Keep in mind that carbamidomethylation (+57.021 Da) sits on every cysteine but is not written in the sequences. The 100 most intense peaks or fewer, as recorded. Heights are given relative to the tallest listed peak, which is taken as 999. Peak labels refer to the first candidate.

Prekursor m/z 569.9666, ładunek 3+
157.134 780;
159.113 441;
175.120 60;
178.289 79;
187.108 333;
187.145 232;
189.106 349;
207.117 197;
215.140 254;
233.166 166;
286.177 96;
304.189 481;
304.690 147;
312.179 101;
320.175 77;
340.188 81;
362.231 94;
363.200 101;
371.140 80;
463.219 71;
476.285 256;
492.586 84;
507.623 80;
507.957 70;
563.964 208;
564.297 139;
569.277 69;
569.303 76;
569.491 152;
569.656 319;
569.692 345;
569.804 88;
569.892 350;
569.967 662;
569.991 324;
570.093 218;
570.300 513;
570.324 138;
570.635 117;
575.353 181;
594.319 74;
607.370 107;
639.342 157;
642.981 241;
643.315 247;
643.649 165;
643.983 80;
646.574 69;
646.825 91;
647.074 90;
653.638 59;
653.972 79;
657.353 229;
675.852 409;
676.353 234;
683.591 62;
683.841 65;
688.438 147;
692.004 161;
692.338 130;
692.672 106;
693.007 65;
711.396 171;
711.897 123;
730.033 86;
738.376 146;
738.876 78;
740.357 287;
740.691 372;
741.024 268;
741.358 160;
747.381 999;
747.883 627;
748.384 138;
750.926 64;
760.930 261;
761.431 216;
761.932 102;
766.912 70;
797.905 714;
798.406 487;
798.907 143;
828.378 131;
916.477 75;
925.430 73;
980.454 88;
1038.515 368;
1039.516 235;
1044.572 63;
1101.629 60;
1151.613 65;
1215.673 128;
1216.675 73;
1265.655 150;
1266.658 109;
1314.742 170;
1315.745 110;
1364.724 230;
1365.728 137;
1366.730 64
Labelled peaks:
159.113 → y(3)^2 +VAK
916.477 → y(9)
1044.572 → y(10) +K
594.319 → y(11)^2 +E(me)
675.852 → y(12)^2 +Y
747.381 → y(13)^2 +E(me)
797.905 → y(14)^2 +T
215.140 → b(2) +IT
738.376 → y(13)-18^2
340.188 → b(3)-18
187.145 → a(2)
563.964 → precursor-18^3
569.967 → precursor^3
564.297 → precursor-18^3 13C
570.300 → precursor^3 13C
570.635 → precursor^3 13C2
676.353 → y(12)^2 13C
738.876 → y(13)-18^2 13C
747.883 → y(13)^2 13C
748.384 → y(13)^2 13C2
798.406 → y(14)^2 13C
798.907 → y(14)^2 13C2
Candidate: ITE(me)YE(me)KDANGELVAK 0.90
Formula: C75H122N18O27
Bond coverage: 7 of 14
Protein match: DNA-directed RNA polymerase subunit beta' (rpoC, P0A8T8)
Location: 552-566
Order not fixed by the main ion series: D7-L12, V13-K15

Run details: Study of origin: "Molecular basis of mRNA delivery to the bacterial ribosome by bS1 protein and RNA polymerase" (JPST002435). The origin of the sample is Escherichia coli. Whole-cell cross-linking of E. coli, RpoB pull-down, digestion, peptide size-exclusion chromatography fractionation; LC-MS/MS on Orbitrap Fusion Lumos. Sample conditions: fraction: peptide SEC fraction 10. Peptides were produced with trypsin as the protease. Fragmentation: HCD; instrument: Orbitrap Fusion Lumos.